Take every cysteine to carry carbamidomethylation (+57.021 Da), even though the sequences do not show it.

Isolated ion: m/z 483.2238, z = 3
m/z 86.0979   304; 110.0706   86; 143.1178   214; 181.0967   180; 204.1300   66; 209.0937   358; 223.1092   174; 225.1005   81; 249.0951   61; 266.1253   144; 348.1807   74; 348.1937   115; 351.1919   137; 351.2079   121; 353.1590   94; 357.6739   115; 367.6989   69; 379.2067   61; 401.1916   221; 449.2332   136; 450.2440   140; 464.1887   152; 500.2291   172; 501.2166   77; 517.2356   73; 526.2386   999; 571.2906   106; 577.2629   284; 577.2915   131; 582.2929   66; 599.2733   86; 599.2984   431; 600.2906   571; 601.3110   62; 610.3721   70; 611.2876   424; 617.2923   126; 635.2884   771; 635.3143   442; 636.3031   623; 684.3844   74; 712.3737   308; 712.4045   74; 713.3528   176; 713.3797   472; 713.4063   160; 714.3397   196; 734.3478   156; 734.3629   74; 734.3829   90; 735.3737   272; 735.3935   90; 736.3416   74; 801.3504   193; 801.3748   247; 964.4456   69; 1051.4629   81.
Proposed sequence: EPGLSYSHLCER (confidence 99%)
Modified residues: only the fixed ones; Protein's organism: Homo sapiens; Residues whose order the peaks leave open: E1-P2, G3-L4, C10-R12
Interpreted peaks: immonium L/I (86.0979), immonium H (110.0706), b2-H2O (209.0937), y5++ (357.6739), b4-H2O (379.2067), y6++ (401.1916), y3 (464.1887), y8-H2O++ (517.2356), y8++ (526.2386), y4 (577.2915), y10++ (611.2876), y5 (714.3397), b7 (734.3478), y6 (801.3748), y7 (964.4456), y8 (1051.4629)

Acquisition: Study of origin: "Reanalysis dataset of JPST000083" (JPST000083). The sample was obtained from Homo sapiens. Digestion: trypsin. The spectra were recorded on TripleTOF 5600.